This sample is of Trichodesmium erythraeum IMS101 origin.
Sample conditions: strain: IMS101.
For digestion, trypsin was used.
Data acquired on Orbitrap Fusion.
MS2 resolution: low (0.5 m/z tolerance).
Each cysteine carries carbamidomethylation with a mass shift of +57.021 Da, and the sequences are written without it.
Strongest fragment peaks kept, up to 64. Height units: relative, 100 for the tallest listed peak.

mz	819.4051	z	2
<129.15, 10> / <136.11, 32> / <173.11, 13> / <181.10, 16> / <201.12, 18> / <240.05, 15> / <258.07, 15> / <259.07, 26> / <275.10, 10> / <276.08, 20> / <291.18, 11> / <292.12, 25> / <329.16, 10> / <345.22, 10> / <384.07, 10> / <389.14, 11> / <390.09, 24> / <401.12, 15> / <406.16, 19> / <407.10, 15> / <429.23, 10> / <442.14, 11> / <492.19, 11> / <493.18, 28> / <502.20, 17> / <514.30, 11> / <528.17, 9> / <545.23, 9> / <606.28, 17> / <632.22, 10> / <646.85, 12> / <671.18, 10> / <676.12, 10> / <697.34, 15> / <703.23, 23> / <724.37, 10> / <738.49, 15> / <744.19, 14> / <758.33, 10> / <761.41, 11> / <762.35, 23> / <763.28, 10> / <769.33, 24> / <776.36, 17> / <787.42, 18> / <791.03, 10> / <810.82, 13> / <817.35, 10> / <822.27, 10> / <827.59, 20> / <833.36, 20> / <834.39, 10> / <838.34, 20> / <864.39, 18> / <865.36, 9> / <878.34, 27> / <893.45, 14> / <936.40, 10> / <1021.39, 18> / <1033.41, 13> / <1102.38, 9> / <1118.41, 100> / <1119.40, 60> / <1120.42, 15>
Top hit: YQEAEAIAGVISN[Deamidated]GSK [0.99]
Chemical formula: C70H112N18O27
Theoretical neutral mass: 1636.7944 Da
Error: +0.7 ppm
Bond coverage: 8 of 15
Ions assigned: 129.15 -> y1-H2O, 275.10 -> b2-NH3, 291.18 -> y3, 292.12 -> b2, 389.14 -> y4-NH3, 406.16 -> y4, 492.19 -> b4, 493.18 -> y5, 606.28 -> y6, 762.35 -> y8, 763.28 -> y8 iso1, 787.42 -> b7-H2O, 833.36 -> y9, 834.39 -> y9 iso1